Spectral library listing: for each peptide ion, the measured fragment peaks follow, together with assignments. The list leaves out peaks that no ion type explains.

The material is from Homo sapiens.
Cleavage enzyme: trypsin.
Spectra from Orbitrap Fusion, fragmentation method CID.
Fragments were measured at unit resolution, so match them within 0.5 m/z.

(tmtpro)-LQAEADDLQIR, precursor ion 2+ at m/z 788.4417
m/z: 529.3 y: 999 ion: y4
m/z: 1047.6 y: 804 ion: b7
m/z: 932.5 y: 604 ion: b6
m/z: 644.4 y: 596 ion: y5
m/z: 1158.7 y: 262 ion: y10
m/z: 1048.5 y: 256 ion: b7 13C
m/z: 746.5 y: 236 ion: b4
m/z: 1030.6 y: 229 ion: y9
m/z: 418.3 y: 229 ion: b1
m/z: 830.6 y: 212 ion: y7
m/z: 546.4 y: 188 ion: b2
m/z: 933.4 y: 170 ion: b6 13C
m/z: 617.5 y: 155 ion: b3
m/z: 530.3 y: 153 ion: y4 13C
m/z: 1141.5 y: 144 ion: y10-NH3
m/z: 645.4 y: 136 ion: y5 13C
m/z: 959.4 y: 132 ion: y8
m/z: 1159.7 y: 124 ion: y10 13C
m/z: 1160.7 y: 102 ion: b8
m/z: 390.3 y: 98 ion: a1
m/z: 1288.8 y: 91 ion: b9
m/z: 1401.8 y: 77 ion: b10
m/z: 1140.6 y: 73 ion: y10-H2O
m/z: 817.6 y: 63 ion: b5
m/z: 1402.8 y: 59 ion: b10 13C
m/z: 1031.6 y: 53 ion: y9 13C
m/z: 759.5 y: 53 ion: y6
m/z: 419.2 y: 49 ion: b1 13C
m/z: 747.4 y: 48 ion: b4 13C
m/z: 960.5 y: 47 ion: y8 13C
m/z: 831.5 y: 43 ion: y7 13C
m/z: 271.3 y: 39 ion: y2-NH3
m/z: 1142.5 y: 38 ion: y10-NH3 13C
m/z: 547.4 y: 36 ion: b2 13C
m/z: 1271.7 y: 28 ion: b9-NH3
Match confidence: 99%

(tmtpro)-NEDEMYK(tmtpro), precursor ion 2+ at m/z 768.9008
m/z: 760.0 y: 999 ion: prec-H2O++
m/z: 663.4 y: 935 ion: b3
m/z: 874.5 y: 933 ion: y4
m/z: 451.3 y: 491 ion: y1
m/z: 792.4 y: 385 ion: b4
m/z: 923.5 y: 356 ion: b5
m/z: 1086.5 y: 347 ion: b6
m/z: 745.5 y: 327 ion: y3
m/z: 614.3 y: 320 ion: y2
m/z: 989.5 y: 246 ion: y5
m/z: 548.4 y: 243 ion: b2
m/z: 1118.6 y: 215 ion: y6
m/z: 990.5 y: 150 ion: y5 13C
m/z: 419.3 y: 149 ion: b1
m/z: 1087.6 y: 135 ion: b6 13C
m/z: 856.5 y: 129 ion: y4-H2O
m/z: 875.6 y: 128 ion: y4 13C
m/z: 924.4 y: 82 ion: b5 13C
Match confidence: 99%

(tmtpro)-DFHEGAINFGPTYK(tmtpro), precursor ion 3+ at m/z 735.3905
m/z: 686.2 y: 999 ion: y10++
m/z: 668.6 y: 997 ion: b9++
m/z: 451.3 y: 893 ion: y1
m/z: 697.0 y: 705 ion: b10++
m/z: 869.5 y: 667 ion: y5
m/z: 594.9 y: 602 ion: b8++
m/z: 796.0 y: 444 ion: b12++
m/z: 812.6 y: 378 ion: y4
m/z: 537.7 y: 328 ion: b7++
m/z: 870.5 y: 214 ion: y5 13C
m/z: 890.6 y: 205 ion: b5
Match confidence: 99%